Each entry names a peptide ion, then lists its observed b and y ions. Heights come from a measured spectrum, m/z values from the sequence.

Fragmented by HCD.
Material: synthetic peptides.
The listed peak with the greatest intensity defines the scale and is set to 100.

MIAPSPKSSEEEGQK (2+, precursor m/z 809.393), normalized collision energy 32
  147.11|64% y1
  245.13|51% b2
  316.17|28% b3
  332.19|30% y3
  461.24|15% y4
  559.77|37% y10++
  603.29|24% y11++
  651.81|72% y12++
  687.33|100% y13++
  806.35|23% y7
  893.38|52% y8
  1118.53|58% y10
  1302.62|54% y12

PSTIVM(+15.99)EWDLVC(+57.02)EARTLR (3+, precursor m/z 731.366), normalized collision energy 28
  175.12|7% y1
  185.09|26% b2
  286.14|25% b3
  308.70|3% y5++
  389.25|2% y3
  399.22|23% b4
  498.29|12% b5
  502.77|3% y8++
  559.31|21% y9++
  616.39|2% y5
  616.82|12% y10++
  645.33|3% b6
  709.86|29% y11++
  774.37|32% b7
  774.39|32% y12++
  847.90|76% y13++
  897.44|100% y14++
  902.42|5% b15++
  953.98|37% y15++
  1004.50|57% y16++
  1009.49|5% b17++
  1048.02|58% y17++

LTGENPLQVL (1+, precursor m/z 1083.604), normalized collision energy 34
  132.10|27% y1
  215.14|23% b2
  272.16|6% b3
  359.23|29% y3
  401.20|23% b4
  515.25|77% b5
  569.37|100% y5
  612.30|76% b6
  683.41|7% y6
  725.38|65% b7
  853.44|56% b8
  952.51|20% b9

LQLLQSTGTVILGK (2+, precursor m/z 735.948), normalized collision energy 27
  147.11|14% y1
  204.13|23% y2
  242.15|100% b2
  317.22|24% y3
  355.23|78% b3
  430.30|15% y4
  468.32|12% b4
  502.29|6% y10++
  596.38|9% b5
  687.44|11% y7
  788.49|21% y8
  875.52|48% y9
  1003.58|49% y10
  1116.66|40% y11
  1229.75|45% y12

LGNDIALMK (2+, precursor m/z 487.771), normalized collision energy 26
  147.11|11% y1
  171.11|26% b2
  278.15|14% y2
  285.16|5% b3
  391.24|9% y3
  400.18|9% b4
  402.72|5% y7++
  431.23|1% y8++
  462.27|25% y4
  513.27|2% b5
  575.36|16% y5
  584.30|4% b6
  690.39|18% y6
  697.39|1% b7
  804.43|45% y7
  861.45|100% y8

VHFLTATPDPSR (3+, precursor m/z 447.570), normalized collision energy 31
  175.12|9% y1
  180.11|3% y3++
  237.13|18% b2
  262.15|2% y2
  286.15|39% y5++
  336.67|5% y6++
  359.20|100% y3
  384.20|17% b3
  385.71|2% b7++
  474.23|14% y4
  497.29|5% b4
  571.28|53% y5
  598.33|6% b5
  669.37|14% b6
  672.33|2% y6
  770.42|3% b7

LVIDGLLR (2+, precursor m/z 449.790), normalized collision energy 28
  175.12|9% y1
  213.16|32% b2
  343.71|4% y6++
  458.31|19% y4
  573.34|28% y5
  686.42|100% y6
  785.49|16% y7

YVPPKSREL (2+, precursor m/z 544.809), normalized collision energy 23
  263.14|5% b2
  360.19|1% b3
  365.22|1% y6++
  413.74|100% y7++
  463.28|1% y8++
  632.37|1% y5
  729.43|3% y6
  826.48|13% y7

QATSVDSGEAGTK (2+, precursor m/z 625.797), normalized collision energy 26
  147.11|4% y1
  200.10|28% b2
  301.15|11% b3
  305.18|6% y3
  376.22|10% y4
  388.18|5% b4
  432.21|4% y9++
  475.72|4% y10++
  487.25|4% b5
  526.25|9% y11++
  562.28|16% y6
  602.28|5% b6
  649.32|26% y7
  746.33|3% b8
  764.34|100% y8
  863.41|28% y9
  875.37|4% b9
  950.44|28% y10
  1051.49|46% y11
  1122.53|5% y12

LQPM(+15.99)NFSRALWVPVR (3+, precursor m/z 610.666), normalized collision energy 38
  175.12|100% y1
  186.12|7% y3++
  242.15|53% b2
  274.19|5% y2
  371.24|53% y3
  470.31|21% y4
  498.81|7% y8++
  542.32|16% y9++
  615.86|18% y10++
  656.39|31% y5
  672.88|65% y11++
  746.40|25% y12++
  769.47|12% y6
  778.91|4% b13++
  794.92|64% y13++
  840.51|17% y7

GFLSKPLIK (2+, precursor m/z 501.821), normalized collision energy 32
  147.11|37% y1
  205.10|58% b2
  260.20|13% y2
  299.72|1% y5++
  318.18|13% b3
  343.23|6% y6++
  373.28|3% y3
  399.78|50% y7++
  405.21|7% b4
  470.33|68% y4
  473.31|12% y8++
  533.31|2% b5
  598.43|20% y5
  630.36|1% b6
  685.46|100% y6
  743.45|12% b7
  798.54|65% y7
  856.53|8% b8

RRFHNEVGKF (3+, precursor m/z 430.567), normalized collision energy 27
  157.11|1% b2++
  166.09|39% y1
  294.18|3% y2
  299.17|1% b4++
  351.20|2% y3
  356.19|3% b5++
  420.71|31% b6++
  450.27|1% y4
  470.25|18% b7++
  498.76|58% b8++
  562.81|100% b9++

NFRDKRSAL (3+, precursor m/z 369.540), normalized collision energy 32
  132.10|27% y1
  203.14|3% y2
  287.69|5% y5++
  345.20|2% y6++
  409.23|7% b6++
  418.22|3% b3
  423.25|24% y7++
  446.27|10% y4
  452.74|5% b7++
  496.79|100% y8++
  533.25|18% b4
  574.37|19% y5
  661.34|2% b5
  689.39|7% y6